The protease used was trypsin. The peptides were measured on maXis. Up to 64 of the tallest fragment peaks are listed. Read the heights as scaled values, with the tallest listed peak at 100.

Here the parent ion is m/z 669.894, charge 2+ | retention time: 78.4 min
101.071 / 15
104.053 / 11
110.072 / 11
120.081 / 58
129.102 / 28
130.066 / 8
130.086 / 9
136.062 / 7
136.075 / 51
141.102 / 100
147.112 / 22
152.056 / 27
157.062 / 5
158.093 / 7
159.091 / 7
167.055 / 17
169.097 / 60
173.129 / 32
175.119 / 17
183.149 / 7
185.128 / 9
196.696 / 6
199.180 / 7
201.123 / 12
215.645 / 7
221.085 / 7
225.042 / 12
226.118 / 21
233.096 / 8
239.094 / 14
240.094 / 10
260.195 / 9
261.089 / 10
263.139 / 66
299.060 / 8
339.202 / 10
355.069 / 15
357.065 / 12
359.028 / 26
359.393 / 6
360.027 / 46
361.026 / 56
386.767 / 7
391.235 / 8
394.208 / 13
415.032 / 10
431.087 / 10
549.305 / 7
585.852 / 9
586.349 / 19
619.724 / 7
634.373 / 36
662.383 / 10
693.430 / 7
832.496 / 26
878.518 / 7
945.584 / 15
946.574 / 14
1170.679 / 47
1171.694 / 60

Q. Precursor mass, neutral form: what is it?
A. 1337.773 Da; that is (m/z − 1.00728) times 2.

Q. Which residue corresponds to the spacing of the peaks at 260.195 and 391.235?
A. Peak-to-peak difference 131.040; matches methionine (M), residue mass 131.040.

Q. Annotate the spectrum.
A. 147.112 is y1, 260.195 is y2, 391.235 is y3, 549.305 is y5, 662.383 is y6, 832.496 is y8, 945.584 is y9, 1170.679 is y11, 585.852 is y11++, 634.373 is y12++, 169.097 is b2, 394.208 is b4, 129.102 is y1-H2O, 130.086 is y1-NH3, 141.102 is a2, 339.202 is internal PQL, 101.071 is imm. Q, 104.053 is imm. M

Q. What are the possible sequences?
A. APPQLGLLASMIK [firm]